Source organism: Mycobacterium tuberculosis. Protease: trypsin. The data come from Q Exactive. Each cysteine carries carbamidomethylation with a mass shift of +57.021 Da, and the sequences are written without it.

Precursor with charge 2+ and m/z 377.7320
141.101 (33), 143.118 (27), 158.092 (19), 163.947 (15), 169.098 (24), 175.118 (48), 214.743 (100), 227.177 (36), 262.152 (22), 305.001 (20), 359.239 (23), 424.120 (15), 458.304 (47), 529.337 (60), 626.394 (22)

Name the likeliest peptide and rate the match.
GAPAVIAR [firm, 99%]

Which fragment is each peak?
175.118 [y1]; 359.239 [y3]; 458.304 [y4]; 529.337 [y5]; 626.394 [y6]; 158.092 [y1-17]

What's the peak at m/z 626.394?
The peak at m/z 626.394 comes from y6, that is, the last 6 residues (PAVIAR), charge 1+.

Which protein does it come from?
Dipeptidase (J8J21_09275, A0ABD4PY38), residues 84 to 91 (not unique: other genes encoding it, 2).